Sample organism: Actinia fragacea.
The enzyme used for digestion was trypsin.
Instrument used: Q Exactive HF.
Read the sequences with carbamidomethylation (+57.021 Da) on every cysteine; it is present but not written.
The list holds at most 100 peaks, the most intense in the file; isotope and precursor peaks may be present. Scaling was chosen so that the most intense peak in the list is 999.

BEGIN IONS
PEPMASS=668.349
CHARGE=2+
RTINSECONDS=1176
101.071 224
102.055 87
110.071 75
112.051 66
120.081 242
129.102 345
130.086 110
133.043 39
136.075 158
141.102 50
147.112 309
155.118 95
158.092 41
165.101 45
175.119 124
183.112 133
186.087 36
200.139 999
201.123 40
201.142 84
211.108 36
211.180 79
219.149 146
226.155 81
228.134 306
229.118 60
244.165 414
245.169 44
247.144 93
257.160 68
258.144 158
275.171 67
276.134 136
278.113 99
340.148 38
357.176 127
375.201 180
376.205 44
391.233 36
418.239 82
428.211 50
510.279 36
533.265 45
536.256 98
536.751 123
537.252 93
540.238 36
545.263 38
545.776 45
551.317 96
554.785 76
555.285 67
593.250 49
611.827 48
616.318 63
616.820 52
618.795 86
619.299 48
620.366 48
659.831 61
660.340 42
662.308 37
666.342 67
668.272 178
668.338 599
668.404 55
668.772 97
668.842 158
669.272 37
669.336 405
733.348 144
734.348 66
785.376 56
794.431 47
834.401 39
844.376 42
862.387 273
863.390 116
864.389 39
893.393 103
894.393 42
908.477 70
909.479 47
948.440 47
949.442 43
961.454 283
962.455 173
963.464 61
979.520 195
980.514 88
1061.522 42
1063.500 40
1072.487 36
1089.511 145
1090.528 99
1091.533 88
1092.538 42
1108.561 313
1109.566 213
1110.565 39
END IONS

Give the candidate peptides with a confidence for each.
NIEANKDYLQK, probability 0.99

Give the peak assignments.
a2 at 200.14 | y1-H2O at 129.10 | y9 at 1108.56 | y1 at 147.11 | b2 at 228.13 | imm Q at 101.07 | y9 isotope at 1109.57 | y8 at 979.52 | imm Y at 136.08 | y2-NH3 at 258.14 | b3 at 357.18 | y1-NH3 at 130.09 | y4 at 551.32 | imm E at 102.06 | a2 isotope at 201.14 | y9^2+ at 554.79 | y7 at 908.48 | y2-H2O at 257.16 | y5 at 666.34 | y2 at 275.17 | y9^2+ isotope at 555.29 | p-NH3^2+ at 659.83 | b7 at 785.38 | b4 at 428.21 | y6 at 794.43 | b8 at 948.44 | y7 isotope at 909.48 | y9-H2O^2+ at 545.78 | b8 isotope at 949.44 | b9 at 1061.52 | y9 2nd isotope at 1110.57 | b3-NH3 at 340.15 | b2-NH3 at 211.11

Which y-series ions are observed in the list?
y1, y2, y4, y5, y6, y7, y8 and y9.

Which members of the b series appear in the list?
b2, b3, b4, b7, b8 and b9.